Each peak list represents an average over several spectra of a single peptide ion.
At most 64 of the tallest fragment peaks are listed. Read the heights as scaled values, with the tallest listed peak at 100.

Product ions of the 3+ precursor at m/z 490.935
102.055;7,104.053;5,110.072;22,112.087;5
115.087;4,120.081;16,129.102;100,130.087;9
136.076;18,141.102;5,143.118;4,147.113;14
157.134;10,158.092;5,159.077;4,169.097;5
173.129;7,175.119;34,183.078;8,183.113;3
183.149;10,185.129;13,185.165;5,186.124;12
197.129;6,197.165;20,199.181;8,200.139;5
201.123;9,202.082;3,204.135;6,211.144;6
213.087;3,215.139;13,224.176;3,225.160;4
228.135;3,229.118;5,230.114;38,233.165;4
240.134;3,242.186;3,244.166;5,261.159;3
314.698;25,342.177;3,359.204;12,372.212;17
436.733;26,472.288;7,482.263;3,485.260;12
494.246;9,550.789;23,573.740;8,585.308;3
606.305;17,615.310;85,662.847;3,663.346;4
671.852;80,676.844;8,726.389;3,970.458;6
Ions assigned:
m/z 102.055: E immonium
m/z 112.087: R-17 immonium
m/z 158.092: y1-17
m/z 175.119: y1
m/z 183.149: internal LP-28
m/z 201.123: internal ID-28
m/z 211.144: internal LP
m/z 224.176: b2-18
m/z 225.160: b2-17
m/z 228.135: y4-17^2
m/z 229.118: internal ID
m/z 242.186: b2
m/z 314.698: y5^2
m/z 342.177: y3-17
m/z 359.204: y3
m/z 372.212: y6^2
m/z 436.733: y7^2
m/z 472.288: y4
m/z 485.260: prec-17^3
m/z 494.246: y8^2
m/z 550.789: y9^2
m/z 606.305: y10-18^2
m/z 615.310: y10^2
m/z 662.847: y11-18^2
m/z 663.346: y11-18^2 isotope
m/z 671.852: y11^2
m/z 726.389: y6-17
m/z 970.458: y8-17
Candidate sequences:
1. KIEIDEDRLPSR: confident
Modified residues: none | Elemental formula: C62H107N19O22 | Monoisotopic mass: 1469.7838 Da | Share of listed intensity explained: 51% | Source protein: Inner membrane protein YfdC (yfdC, P37327) | Organism: Escherichia coli

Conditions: The sample comes from Escherichia coli. Fragmentation mode: HCD.